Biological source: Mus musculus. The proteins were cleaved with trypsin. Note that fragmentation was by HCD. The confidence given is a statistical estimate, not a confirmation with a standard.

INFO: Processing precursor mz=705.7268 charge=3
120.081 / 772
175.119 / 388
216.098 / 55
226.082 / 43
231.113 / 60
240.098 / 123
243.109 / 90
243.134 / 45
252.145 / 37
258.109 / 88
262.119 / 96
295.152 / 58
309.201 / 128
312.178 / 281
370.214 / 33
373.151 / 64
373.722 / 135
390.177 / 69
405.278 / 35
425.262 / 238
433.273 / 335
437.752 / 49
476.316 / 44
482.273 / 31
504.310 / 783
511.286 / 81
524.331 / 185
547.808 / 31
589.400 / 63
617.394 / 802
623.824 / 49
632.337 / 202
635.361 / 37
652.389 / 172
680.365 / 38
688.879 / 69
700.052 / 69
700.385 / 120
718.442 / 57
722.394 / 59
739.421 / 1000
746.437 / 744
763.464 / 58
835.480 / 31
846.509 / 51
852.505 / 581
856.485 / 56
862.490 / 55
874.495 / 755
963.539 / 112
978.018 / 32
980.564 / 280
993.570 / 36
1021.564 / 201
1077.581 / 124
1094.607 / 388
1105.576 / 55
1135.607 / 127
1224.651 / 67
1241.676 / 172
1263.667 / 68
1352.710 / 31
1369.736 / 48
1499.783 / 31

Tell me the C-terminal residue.
R = arginine.

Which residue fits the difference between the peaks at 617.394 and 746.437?
Taking the difference yields 129.043, in agreement with glutamate (E), residue mass 129.043.

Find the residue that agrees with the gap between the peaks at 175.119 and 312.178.
The residue matching the gap of 137.059 is histidine (H), residue mass 137.059.

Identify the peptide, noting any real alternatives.
[+304.2071]-QALEQFNQLSQVLHR [high]

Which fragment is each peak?
175.119 -> y(1) +R, 312.178 -> y(2) +H, 425.262 -> y(3) +L, 524.331 -> y(4) +V, 652.389 -> y(5) +Q, 739.421 -> y(6) +S, 370.214 -> y(6)++, 852.505 -> y(7) +L, 980.564 -> y(8) +Q, 1094.607 -> y(9) +N, 547.808 -> y(9)++, 1241.676 -> y(10) +F, 1369.736 -> y(11) +Q, 433.273 -> b(1) +[+304.2071]-Q, 504.310 -> b(2) +A, 617.394 -> b(3) +L, 746.437 -> b(4) +E, 874.495 -> b(5) +Q, 1021.564 -> b(6) +F, 1135.607 -> b(7) +N, 1263.667 -> b(8) +Q, 295.152 -> y(2)-NH3, 635.361 -> y(5)-NH3, 722.394 -> y(6)-NH3, 835.480 -> y(7)-NH3, 963.539 -> y(8)-NH3, 482.273 -> y(8)-NH3++, 1077.581 -> y(9)-NH3, 1224.651 -> y(10)-NH3, 1352.710 -> y(11)-NH3, 856.485 -> b(5)-H2O, 405.278 -> a(1), 476.316 -> a(2), 589.400 -> a(3), 718.442 -> a(4), 993.570 -> a(6), 700.052 -> prec-NH3+++, 216.098 -> int SQ, 240.098 -> int EQ-H2O, 243.109 -> int NQ, 243.134 -> int LE, 258.109 -> int EQ, 262.119 -> int FN, 390.177 -> int QFN, 120.081 -> immonium F, 700.385 -> prec-NH3+++ isotope

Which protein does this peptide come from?
Anaphase-promoting complex subunit 2 (Anapc2, Q8BZQ7), residues 250 to 264.

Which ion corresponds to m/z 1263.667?
The ion at m/z 1263.667 is b(8), corresponding to the first 8 residues (QALEQFNQ), charge 1+.